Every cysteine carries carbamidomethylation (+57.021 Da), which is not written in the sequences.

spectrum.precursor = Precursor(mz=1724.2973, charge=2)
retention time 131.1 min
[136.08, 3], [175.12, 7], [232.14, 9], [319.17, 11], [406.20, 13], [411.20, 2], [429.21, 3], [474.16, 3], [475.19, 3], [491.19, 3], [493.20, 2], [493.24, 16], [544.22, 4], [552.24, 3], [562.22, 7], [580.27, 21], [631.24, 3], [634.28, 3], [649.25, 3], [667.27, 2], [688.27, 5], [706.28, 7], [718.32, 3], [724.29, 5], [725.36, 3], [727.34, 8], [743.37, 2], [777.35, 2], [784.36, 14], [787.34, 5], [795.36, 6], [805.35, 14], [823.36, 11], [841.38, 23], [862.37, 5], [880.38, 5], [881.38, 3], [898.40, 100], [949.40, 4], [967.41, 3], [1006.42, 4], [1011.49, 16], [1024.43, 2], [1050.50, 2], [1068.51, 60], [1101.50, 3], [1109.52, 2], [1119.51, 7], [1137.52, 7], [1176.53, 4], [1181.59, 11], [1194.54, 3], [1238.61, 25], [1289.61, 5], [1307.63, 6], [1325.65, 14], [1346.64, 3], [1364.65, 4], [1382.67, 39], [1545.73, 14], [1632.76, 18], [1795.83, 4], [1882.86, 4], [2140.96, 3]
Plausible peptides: {"SSGYGGASGVGSGLGLGGGSSYSYGSGLGIGGGFSSSSGR": "near certain, 99%"}
Modified residues: none | Molecular formula: C144H219N43O56 | Calculated mass: 3446.5611 Da | Matched intensity: 92% | Cleavages seen: 30 of 39 | Protein match: Keratin, type II cytoskeletal 6C (KRT6C, P48668) | Location: 494-533 | Species: Homo sapiens | Observed mass: 3446.580 Da
Peak identities:
136.08: imm(Y)
175.12: y1
232.14: y2
319.17: y3
406.20: y4
491.19: b6-H2O
493.24: y5
562.22: b7-H2O
580.27: y6
667.27: b8
706.28: b9-H2O
724.29: b9
727.34: y7
784.36: y8
795.36: a10
805.35: b10-H2O
823.36: b10
841.38: y9
862.37: b11-H2O
880.38: b11
881.38: y10-NH3
898.40: y10
949.40: b12-H2O
967.41: b12
1006.42: b13-H2O
1011.49: y11
1024.43: b13
1050.50: y12-H2O
1068.51: y12
1109.52: a14
1119.51: b14-H2O
1137.52: b14
1176.53: b15-H2O
1181.59: y13
1194.54: b15
1238.61: y14
1289.61: b16-H2O
1307.63: b16
1325.65: y15
1346.64: b17-H2O
1364.65: b17
1382.67: y16
1545.73: y17
1632.76: y18
1795.83: y19
1882.86: y20
2140.96: y24

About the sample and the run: In terms of species, the sample is from Homo sapiens. The fragmentation method was HCD.